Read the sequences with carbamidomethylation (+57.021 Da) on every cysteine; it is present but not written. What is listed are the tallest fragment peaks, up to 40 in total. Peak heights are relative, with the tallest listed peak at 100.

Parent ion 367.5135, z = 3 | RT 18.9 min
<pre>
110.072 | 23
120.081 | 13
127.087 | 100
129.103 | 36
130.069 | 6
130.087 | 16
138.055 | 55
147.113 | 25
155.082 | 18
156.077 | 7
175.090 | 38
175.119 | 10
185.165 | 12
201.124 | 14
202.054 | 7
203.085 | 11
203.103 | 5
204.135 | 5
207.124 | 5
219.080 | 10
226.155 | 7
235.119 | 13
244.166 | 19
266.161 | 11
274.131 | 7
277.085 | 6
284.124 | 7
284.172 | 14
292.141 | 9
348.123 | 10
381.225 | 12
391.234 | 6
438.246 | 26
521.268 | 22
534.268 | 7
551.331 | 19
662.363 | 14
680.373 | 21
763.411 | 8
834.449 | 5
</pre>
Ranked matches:
* AM[+15.9949]AMELGPHK (prob. 80%)
* AMAM[+15.9949]ELGPHK (prob. 20%)
The doubt is over which residue is modified.
Species: Mus musculus; Precursor neutral mass: 1099.519 Da
What each peak is (first sequence):
147.113  y1
284.172  y2
381.225  y3
438.246  y4
551.331  y5
680.373  y6
219.080  b2
129.103  y1-H2O
130.087  y1-NH3
266.161  y2-H2O
662.363  y6-H2O
155.082  b2-CH4SO
292.141  GPH internal
110.072  immonium H

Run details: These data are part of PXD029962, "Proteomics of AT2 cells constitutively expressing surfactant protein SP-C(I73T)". Sample: Mus musculus. Proteomic comparison of isolated lung alveolar type 2 cells from postnatal day 21 mice. Mice carry the surfactant protein C I73T knock-in mutation, with or without AT2-specific Emc3 deletion, and are compared with controls. The aim is to see how Emc3 loss changes the proteome altered by the mutation. Sample details: strain: C57BL/6J; material: isolated lung alveolar type 2 cells; genotype: wild type (WT/CreERT). The digesting enzyme was trypsin. Acquisition: HCD on Q Exactive HF.